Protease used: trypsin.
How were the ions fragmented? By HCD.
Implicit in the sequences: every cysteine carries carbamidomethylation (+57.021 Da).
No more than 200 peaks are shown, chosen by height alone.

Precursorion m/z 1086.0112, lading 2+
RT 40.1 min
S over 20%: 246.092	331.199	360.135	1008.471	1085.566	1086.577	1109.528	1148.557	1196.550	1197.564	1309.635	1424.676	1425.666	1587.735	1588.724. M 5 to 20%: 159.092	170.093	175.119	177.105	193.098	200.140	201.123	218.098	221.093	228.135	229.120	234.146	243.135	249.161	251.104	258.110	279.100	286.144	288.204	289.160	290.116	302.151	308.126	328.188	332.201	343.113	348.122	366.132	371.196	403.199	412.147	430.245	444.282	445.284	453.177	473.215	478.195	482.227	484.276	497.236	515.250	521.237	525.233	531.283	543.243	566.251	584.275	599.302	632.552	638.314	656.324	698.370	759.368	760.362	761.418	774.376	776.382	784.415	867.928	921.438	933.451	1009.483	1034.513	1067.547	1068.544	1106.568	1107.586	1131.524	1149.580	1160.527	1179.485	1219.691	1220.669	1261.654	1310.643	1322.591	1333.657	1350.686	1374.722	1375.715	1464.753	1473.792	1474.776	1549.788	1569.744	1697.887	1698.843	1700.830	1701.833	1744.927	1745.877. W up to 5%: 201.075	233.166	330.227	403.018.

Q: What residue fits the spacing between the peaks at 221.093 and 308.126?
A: Observed 87.033, residue mass 87.032, matched to serine (S).

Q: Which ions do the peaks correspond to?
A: y1 +R 175.119; y2 +N 289.160; y4 +LE 531.283; y6 +NE 774.376; y7 +F 921.438; y8 +S 1008.471; y9 +T 1109.528; y10 +S 1196.550; y11 +L 1309.635; y12 +D 1424.676; y13 +Y 1587.735; y14 +L 1700.830; b2 +GY 221.093; b3 +S 308.126; b5 +YL 584.275; y13-H2O 1569.744; b3-H2O 290.116; b4-H2O 453.177; b5-H2O 566.251; a2 193.098; int SFNE 478.195; y8 M+1 1009.483; y11 M+1 1310.643; y14 M+1 1701.833

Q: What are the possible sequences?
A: GYSYLYDLSTSFNELENR 0.90
Another precursor seems to contribute: EVVVGDVVLINTGDSISADLR, charge 2, m/z 1086.09; its peaks: b2 229.120; y2 288.204; b3 328.188; b5 484.276; b6 599.302; b7 698.370; y7 761.418; y10 1034.513; y11 1148.557; y13 1374.722; y14 1473.792